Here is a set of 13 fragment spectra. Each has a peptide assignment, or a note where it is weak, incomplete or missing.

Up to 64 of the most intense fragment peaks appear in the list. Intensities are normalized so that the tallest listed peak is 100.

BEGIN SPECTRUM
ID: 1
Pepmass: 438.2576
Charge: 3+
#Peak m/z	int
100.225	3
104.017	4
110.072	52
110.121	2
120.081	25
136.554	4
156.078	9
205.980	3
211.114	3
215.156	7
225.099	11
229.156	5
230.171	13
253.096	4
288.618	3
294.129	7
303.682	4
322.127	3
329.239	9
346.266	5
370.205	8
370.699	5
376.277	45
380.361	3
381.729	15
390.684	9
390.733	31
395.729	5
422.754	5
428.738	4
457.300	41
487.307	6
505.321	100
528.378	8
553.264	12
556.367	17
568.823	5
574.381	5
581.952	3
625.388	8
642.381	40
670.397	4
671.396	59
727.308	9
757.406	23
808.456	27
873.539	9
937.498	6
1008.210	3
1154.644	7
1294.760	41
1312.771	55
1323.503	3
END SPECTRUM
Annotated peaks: y2 at 505.321, b4 at 671.396, p at 1312.771, Imm-H at 110.072, y1 at 376.277, b2 at 457.300, y3 at 642.381, b5 at 808.456, y4 at 757.406, b3 at 556.367, tag ion at 230.171, int(N(+0.98)H-CO) at 225.099, b1 at 329.239, y4-H2O^2 at 370.205, a3 at 528.378, y2-H2O at 487.307, b6 at 937.498, b5-H2O^2 at 395.729, y4-NH3^2 at 370.699, y5^2 at 428.738, int(N(+0.98)H) at 253.096
Top hit: (+229.16)-VQVN(+0.98)HEK(+229.16) (confidence 0.99)
Explained intensity: 68%
Bonds covered: 6 of 6
Taxon: Mus musculus

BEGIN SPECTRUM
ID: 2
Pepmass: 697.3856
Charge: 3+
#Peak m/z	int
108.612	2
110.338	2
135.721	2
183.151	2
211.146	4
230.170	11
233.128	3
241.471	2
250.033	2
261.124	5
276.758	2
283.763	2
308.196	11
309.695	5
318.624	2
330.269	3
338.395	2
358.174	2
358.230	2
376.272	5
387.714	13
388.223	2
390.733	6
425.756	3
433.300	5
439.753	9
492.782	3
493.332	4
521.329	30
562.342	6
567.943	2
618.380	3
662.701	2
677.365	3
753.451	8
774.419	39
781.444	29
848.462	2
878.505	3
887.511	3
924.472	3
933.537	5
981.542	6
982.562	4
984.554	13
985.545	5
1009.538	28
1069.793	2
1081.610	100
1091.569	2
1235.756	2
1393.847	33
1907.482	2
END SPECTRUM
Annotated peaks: y8 at 1081.610, y5 at 774.419, b2 at 521.329, b4 at 781.444, b6 at 1009.538, y7 at 984.554, y5^2 at 387.714, tag ion at 230.170, int(PPL) at 308.196, b5^2 at 439.753, a4 at 753.451, a6 at 981.542, y3 at 562.342, int(YP) at 261.124, y1 at 376.272, b3^2 at 309.695, y2 at 433.300, int(PL) at 211.146, a2 at 493.332, a1 at 330.269, int(YP-CO) at 233.128, b3 at 618.380, y7^2 at 492.782, y4 at 677.365, b5 at 878.505, y6 at 887.511, int(PL-CO) at 183.151, int(PYP) at 358.174
Top hit: K(+229.16)YPYPMPPLPDEGK(+229.16) (confidence 0.98)
Explained intensity: 80%
Bonds covered: 12 of 13
Taxon: Mus musculus

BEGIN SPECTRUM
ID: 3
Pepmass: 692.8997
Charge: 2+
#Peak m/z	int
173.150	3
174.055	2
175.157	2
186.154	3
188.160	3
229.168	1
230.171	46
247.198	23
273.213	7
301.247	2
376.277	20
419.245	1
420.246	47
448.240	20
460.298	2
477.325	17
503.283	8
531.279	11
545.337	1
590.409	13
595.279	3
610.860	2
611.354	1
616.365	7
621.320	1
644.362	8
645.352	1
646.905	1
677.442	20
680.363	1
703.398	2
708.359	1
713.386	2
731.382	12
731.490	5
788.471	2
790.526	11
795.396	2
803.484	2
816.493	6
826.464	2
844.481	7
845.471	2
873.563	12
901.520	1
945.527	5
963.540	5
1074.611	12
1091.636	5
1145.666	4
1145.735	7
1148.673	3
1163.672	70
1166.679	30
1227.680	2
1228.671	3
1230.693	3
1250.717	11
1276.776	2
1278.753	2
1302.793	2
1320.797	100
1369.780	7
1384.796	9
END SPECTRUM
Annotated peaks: a1 at 420.246, tag ion at 230.171, b1 at 448.240, y1 at 376.277, y4 at 677.442, y2 at 477.325, y3 at 590.409, y6-CH4SO at 873.563, y5 at 790.526, b2-CH4SO at 531.279, p at 1384.796, b3-CH4SO at 644.362, b5-CH4SO at 844.481, b6-CH4SO at 945.527, b2 at 595.279, b4 at 795.396, y2-NH3 at 460.298, b3 at 708.359, a3 at 680.363
Top hit: (+229.16)-W(+31.99)M(+15.99)LSLTK(+229.16) (confidence 0.90)
Explained intensity: 40%
Bonds covered: 6 of 6
Taxon: Mus musculus

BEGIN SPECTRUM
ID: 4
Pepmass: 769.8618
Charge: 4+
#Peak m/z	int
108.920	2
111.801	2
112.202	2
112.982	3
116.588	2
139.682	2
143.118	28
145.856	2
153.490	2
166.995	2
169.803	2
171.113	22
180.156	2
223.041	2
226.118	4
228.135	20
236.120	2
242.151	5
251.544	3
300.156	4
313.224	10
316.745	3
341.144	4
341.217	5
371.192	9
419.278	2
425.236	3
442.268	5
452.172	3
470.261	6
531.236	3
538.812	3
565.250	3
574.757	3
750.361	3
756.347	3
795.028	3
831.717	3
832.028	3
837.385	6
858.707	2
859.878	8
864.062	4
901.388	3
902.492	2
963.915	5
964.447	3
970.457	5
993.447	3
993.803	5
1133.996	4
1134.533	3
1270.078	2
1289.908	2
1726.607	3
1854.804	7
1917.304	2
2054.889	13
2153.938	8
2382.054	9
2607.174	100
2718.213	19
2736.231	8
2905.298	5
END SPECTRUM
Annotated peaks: y22 at 2607.174, a2 at 143.118, b2 at 171.113, b3 at 228.135, y23-H2O at 2718.213, y17 at 2054.889, a4 at 313.224, int(AGLE) at 371.192, y20 at 2382.054, y18 at 2153.938, y23 at 2736.231, y15 at 1854.804, y21^3 at 837.385, b5 at 470.261, int(AGL) at 242.151, a5 at 442.268, b4 at 341.217, int(PQ) at 226.118, int(PQD) at 341.144, int(GLE) at 300.156, y8^2 at 531.236, y6 at 750.361, y9^2 at 574.757, y19^3 at 756.347
Top hit: VAGLEPQDLVEAHGTFYTSHC(+71.04)VNTSC(+71.04)R (confidence 0.99)
Explained intensity: 72%
Bonds covered: 13 of 26
Taxon: Mus musculus

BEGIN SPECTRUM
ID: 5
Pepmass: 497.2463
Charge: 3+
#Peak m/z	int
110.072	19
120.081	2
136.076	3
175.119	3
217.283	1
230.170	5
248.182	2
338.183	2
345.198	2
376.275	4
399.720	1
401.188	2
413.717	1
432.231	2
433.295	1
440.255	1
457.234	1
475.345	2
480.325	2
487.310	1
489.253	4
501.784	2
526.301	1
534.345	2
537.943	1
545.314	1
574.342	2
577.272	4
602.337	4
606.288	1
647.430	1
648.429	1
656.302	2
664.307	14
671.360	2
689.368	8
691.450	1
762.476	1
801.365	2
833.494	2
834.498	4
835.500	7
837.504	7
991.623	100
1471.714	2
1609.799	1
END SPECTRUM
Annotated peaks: Imm-H at 110.072, y5 at 664.307, b5 at 689.368, tag ion at 230.170, y4 at 577.272, b3 at 489.253, b4 at 602.337, y1 at 175.119, a4 at 574.342, y6^2 at 401.188, b5-H2O at 671.360, b2 at 432.231, y6 at 801.365, int(LSH) at 338.183, b6^2 at 413.717, b7^2 at 457.234
Top hit: (+229.16)-SN(+0.98)GLSHSWSER (confidence 0.95)
Explained intensity: 32%
Bonds covered: 7 of 10
Taxon: Mus musculus

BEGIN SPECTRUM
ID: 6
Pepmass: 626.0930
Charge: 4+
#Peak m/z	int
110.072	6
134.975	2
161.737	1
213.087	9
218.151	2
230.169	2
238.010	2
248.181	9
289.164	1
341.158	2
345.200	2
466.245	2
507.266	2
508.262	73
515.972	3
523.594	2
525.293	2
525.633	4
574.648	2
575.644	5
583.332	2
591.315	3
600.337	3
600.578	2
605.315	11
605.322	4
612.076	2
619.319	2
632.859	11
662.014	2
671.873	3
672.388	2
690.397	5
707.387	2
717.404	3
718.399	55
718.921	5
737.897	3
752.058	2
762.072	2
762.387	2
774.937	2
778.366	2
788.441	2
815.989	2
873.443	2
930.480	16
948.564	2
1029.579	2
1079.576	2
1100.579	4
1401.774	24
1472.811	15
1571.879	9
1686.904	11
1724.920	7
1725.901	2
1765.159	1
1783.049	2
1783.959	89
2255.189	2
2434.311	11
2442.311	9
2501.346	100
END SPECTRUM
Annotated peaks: p at 2501.346, y15 at 1783.959, b2 at 508.262, b4 at 718.399, y11 at 1401.774, b6 at 930.480, y12 at 1472.811, y10^2 at 632.859, b3 at 605.315, y14 at 1686.904, int(PD) at 213.087, y13 at 1571.879, Imm-H at 110.072, b8 at 1100.579, b9^2 at 619.319, y9^2 at 583.332, b1 at 345.200, tag ion at 230.169
Top hit: (+229.16)-DYPLPDVAHVTMLSASQK(+229.16)A (confidence 0.99)
Explained intensity: 76%
Bonds covered: 10 of 18
Taxon: Mus musculus

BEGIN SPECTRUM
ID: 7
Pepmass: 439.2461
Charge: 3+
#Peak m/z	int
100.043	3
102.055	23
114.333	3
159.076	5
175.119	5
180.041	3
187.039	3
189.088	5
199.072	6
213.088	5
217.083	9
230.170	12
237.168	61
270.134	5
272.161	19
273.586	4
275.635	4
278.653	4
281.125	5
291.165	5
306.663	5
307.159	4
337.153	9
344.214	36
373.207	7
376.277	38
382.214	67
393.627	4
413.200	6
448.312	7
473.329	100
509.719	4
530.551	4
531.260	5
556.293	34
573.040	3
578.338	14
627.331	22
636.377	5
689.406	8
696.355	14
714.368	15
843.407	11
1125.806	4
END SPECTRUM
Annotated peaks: y2 at 473.329, y2^2 at 237.168, y1 at 376.277, b1 at 344.214, b3 at 556.293, Imm-E at 102.055, b4 at 627.331, b5 at 714.368, b5-H2O at 696.355, tag ion at 230.170, b6 at 843.407, int(SE) at 217.083, y4 at 689.406, int(SE-H2O) at 199.072, int(AS) at 159.076, int(SE-CO) at 189.088, int(PN(+0.98)) at 213.088
Top hit: (+229.16)-NPN(+0.98)ASEPK(+229.16) (confidence 0.95)
Explained intensity: 66%
Bonds covered: 6 of 7
Taxon: Mus musculus

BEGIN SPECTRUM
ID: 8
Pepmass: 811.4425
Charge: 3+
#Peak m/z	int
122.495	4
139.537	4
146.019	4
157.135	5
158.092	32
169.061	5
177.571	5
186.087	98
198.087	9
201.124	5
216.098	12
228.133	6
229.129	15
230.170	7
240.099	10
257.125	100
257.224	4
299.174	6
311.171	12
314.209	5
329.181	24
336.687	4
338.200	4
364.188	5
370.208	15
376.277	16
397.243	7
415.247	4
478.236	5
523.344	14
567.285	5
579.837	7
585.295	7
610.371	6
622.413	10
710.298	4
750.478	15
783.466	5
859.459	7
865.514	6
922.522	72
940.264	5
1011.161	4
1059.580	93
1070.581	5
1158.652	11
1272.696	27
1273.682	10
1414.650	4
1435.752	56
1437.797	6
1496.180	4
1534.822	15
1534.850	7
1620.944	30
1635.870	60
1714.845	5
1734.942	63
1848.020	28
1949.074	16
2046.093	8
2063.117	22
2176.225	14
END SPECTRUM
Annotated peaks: b3 at 257.125, b2 at 186.087, y7 at 1059.580, y6 at 922.522, y13 at 1734.942, y12 at 1635.870, y10 at 1435.752, a2 at 158.092, y14 at 1848.020, y9 at 1272.696, int(LNT) at 329.181, y16 at 2063.117, y1 at 376.277, y15 at 1949.074, y11 at 1534.822, b4 at 370.208, a3 at 229.129, y4 at 750.478, y2 at 523.344, y17 at 2176.225, int(LNT-H2O) at 311.171, int(NT) at 216.098, y8 at 1158.652, y3 at 622.413, b3-NH3 at 240.099, int(NT-H2O) at 198.087, y16-NH3 at 2046.093, y13-NH3^2 at 859.459, b6 at 585.295, tag ion at 230.170, int(ALN) at 299.174, int(LN) at 228.133, b6-H2O at 567.285, b2-NH3 at 169.061, int(TIV) at 314.209, int(TVY) at 364.188, int(VT) at 201.124
Top hit: NAALNTIVTVYNVHGDQVFK(+229.16) (confidence 0.99)
Explained intensity: 85%
Bonds covered: 17 of 19
Taxon: Mus musculus

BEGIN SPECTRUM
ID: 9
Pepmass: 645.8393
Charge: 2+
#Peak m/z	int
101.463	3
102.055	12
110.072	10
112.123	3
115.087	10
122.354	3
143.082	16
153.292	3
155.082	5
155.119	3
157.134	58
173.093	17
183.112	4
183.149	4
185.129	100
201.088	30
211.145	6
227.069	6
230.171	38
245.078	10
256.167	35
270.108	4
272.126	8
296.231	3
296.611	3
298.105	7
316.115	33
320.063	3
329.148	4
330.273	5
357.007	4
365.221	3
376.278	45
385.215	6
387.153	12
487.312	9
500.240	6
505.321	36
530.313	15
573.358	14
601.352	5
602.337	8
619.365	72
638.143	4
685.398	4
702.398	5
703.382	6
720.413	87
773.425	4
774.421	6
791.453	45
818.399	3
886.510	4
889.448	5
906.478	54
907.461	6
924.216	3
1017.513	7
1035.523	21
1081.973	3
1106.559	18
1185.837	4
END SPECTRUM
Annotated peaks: b2 at 185.129, y4 at 720.413, y3 at 619.365, a2 at 157.134, y6 at 906.478, y5 at 791.453, y1 at 376.278, tag ion at 230.171, y2 at 505.321, b3 at 256.167, int(AED) at 316.115, int(AE) at 201.088, y7 at 1035.523, y8 at 1106.559, int(AT) at 173.093, int(AA) at 143.082, Imm-E at 102.055, int(AAED) at 387.153, int(ED) at 245.078, int(AA-CO) at 115.087, y2-H2O at 487.312, y3-NH3 at 602.337, int(AAE) at 272.126, int(AED-H2O) at 298.105, y7-H2O at 1017.513, int(ED-H2O) at 227.069, y5-NH3 at 774.421, y4-NH3 at 703.382, b5 at 500.240, y4-H2O at 702.398, y3-H2O at 601.352, int(AT-H2O) at 155.082, y6-NH3 at 889.448
Top hit: LAAEDATNEK(+229.16) (confidence 0.99)
Explained intensity: 86%
Bonds covered: 8 of 9
Taxon: Mus musculus

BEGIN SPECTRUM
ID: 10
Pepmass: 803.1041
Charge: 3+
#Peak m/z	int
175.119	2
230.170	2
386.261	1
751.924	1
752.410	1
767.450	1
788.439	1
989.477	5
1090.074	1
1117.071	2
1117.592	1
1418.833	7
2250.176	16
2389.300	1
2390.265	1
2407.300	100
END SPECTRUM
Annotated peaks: p at 2407.300, y11 at 1418.833, b8 at 989.477, y1 at 175.119, tag ion at 230.170, b2 at 386.261
Top hit: (+229.16)-GVSSGQEN(+0.98)GK(+229.16)VWSVASTVR (confidence 0.60); none of these (confidence 0.40)

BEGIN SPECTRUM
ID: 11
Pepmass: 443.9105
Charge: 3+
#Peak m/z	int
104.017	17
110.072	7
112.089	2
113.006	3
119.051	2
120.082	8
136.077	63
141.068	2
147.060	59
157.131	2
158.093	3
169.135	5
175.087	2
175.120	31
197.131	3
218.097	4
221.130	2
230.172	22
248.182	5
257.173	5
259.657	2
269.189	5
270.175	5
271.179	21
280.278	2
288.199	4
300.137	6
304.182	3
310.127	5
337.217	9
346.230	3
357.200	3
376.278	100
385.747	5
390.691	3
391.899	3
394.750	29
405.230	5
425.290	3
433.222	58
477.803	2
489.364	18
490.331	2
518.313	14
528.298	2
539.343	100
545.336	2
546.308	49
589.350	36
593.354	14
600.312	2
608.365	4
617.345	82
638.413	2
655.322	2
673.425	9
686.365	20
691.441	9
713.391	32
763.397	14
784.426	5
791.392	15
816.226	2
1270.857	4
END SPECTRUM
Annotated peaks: y1 at 376.278, y2 at 539.343, b5 at 617.345, Imm-Y at 136.077, b3 at 433.222, b4 at 546.308, a5 at 589.350, y3 at 713.391, tag ion at 230.172, b6 at 791.392, a4 at 518.313, a6 at 763.397, Imm-F at 120.082, y4 at 784.426, y2^2 at 270.175, a3 at 405.230, b2 at 304.182, y3^2 at 357.200, Imm-R-NH3 at 112.089, b4-H2O at 528.298
Top hit: RFEIAC(+71.04)YK(+229.16) (confidence 0.99)
Explained intensity: 64%
Bonds covered: 6 of 7
Taxon: Mus musculus

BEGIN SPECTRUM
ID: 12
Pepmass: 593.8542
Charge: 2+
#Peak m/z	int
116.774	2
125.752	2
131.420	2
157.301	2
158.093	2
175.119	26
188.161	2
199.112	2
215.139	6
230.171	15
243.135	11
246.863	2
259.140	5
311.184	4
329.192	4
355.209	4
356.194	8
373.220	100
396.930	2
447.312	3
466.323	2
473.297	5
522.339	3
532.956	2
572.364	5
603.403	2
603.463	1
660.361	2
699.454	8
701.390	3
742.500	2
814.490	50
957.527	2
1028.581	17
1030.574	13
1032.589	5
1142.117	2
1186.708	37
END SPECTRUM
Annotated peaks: y3 at 373.220, b5 at 814.490, p at 1186.708, y1 at 175.119, tag ion at 230.171, b2 at 243.135, y3-NH3 at 356.194, a2 at 215.139, y2-NH3 at 259.140, int(VK(+229.16)D) at 572.364, int(K(+229.16)D) at 473.297, y3-H2O at 355.209, y1-NH3 at 158.093
Top hit: LEVK(+229.16)DPTR (confidence 0.90)
Explained intensity: 76%
Bonds covered: 3 of 7
Taxon: Mus musculus

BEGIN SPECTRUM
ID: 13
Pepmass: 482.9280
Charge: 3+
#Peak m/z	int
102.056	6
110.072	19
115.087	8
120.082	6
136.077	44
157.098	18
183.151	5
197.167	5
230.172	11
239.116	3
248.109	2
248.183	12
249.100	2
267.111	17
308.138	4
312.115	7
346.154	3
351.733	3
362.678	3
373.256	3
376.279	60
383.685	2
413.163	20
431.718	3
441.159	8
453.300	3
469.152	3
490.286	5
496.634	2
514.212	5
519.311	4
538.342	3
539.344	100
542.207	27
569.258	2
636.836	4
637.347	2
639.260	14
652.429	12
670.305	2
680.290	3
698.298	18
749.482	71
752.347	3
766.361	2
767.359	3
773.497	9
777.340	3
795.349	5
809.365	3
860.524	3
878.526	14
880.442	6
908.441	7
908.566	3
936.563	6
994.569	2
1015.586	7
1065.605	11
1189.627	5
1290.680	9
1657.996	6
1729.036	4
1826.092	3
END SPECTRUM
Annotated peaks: y2 at 539.344, y4 at 749.482, y1 at 376.279, Imm-Y at 136.077, int(TC(+71.04)HE) at 542.207, int(TC(+71.04)H) at 413.163, Imm-H at 110.072, b6 at 698.298, b2 at 157.098, int(HE) at 267.111, y5 at 878.526, y3 at 652.429, tag ion at 230.172, y8 at 1290.680, int(C(+71.04)HE) at 441.159, int(C(+71.04)H) at 312.115, y6 at 1015.586, b8 at 908.441, Imm-E at 102.056, a8 at 880.442, b7 at 795.349, y7 at 1189.627, y8-H2O^2 at 636.836, a7 at 767.359, b6-H2O at 680.290, int(HE-CO) at 239.116, b7-H2O at 777.340, int(HE-H2O) at 249.100, b5 at 569.258, a6 at 670.305
Top hit: GVTC(+71.04)HEPLYK(+229.16) (confidence 0.90)
Explained intensity: 77%
Bonds covered: 8 of 9
Taxon: Mus musculus

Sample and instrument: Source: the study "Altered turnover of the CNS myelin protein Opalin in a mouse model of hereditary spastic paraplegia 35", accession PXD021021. Species sampled: Mus musculus. The study asks how loss of fatty acid 2-hydroxylase (FA2H), the cause of spastic paraplegia 35, changes the protein make-up of central nervous system myelin. Brain myelin from wild-type and FA2H knockout mice aged 6, 13 and 17 months was compared by TMT-labelled quantitative proteomics. Myelin purified from brain by sucrose gradient; acetone precipitation, DTT reduction, acrylamide alkylation, trypsin digestion, TMTsixplex labelling, OFFGEL fractionation (12 fractions), StageTip desalting; Easy-nLC C18 60 min gradient, Orbitrap Velos HCD top10. Digest: trypsin. Spectrometer: LTQ Orbitrap Velos. The software merged each recognised isotope cluster into one peak at charge 1.